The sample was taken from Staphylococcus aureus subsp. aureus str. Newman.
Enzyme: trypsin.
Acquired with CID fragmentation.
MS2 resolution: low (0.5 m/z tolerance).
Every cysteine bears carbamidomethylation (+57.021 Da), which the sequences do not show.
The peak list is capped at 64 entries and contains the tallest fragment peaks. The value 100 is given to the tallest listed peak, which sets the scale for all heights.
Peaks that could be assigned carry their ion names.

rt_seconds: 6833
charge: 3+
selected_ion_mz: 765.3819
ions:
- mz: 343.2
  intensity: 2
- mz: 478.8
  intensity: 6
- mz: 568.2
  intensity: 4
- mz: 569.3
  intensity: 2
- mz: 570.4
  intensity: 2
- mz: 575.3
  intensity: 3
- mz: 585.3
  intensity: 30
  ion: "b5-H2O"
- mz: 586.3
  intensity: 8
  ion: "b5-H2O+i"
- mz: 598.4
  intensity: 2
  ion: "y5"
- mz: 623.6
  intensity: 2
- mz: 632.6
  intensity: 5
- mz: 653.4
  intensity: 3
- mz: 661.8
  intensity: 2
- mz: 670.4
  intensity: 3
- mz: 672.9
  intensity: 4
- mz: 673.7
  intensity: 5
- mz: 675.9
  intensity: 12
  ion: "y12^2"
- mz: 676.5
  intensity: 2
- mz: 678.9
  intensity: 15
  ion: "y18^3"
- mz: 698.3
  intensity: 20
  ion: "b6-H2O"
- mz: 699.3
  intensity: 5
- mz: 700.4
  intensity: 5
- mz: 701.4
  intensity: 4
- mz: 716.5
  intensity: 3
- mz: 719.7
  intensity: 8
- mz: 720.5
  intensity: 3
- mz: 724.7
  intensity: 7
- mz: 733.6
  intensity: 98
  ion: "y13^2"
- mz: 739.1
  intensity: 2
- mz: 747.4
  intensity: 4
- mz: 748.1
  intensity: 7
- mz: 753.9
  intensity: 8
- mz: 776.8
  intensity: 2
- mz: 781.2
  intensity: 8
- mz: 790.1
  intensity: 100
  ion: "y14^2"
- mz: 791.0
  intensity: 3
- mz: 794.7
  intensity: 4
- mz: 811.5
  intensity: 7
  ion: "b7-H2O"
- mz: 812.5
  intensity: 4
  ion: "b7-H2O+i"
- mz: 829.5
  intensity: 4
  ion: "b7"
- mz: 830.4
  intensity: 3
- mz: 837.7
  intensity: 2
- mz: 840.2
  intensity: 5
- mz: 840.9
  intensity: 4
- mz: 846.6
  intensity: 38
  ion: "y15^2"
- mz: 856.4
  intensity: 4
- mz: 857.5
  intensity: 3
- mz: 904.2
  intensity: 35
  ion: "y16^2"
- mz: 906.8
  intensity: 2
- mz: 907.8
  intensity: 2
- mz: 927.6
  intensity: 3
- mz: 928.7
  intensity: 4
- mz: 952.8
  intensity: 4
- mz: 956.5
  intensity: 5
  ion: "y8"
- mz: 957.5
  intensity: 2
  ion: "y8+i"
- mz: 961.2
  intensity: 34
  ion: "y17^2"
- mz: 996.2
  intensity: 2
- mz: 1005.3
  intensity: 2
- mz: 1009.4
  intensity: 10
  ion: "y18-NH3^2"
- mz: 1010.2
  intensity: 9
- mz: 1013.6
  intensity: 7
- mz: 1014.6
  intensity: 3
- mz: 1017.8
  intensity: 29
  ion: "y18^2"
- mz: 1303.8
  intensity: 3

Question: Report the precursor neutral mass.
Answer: 2293.124 Da, where the mass equals 3 times (m/z − 1.00728).

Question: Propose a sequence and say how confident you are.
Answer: EMLNDLIDSNK[Label:13C(6)15N(2)]GPFNDNTIK[Label:13C(6)15N(2)] [99%]

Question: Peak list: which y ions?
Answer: y5, y8, y12, y13, y14, y15, y16, y17 and y18.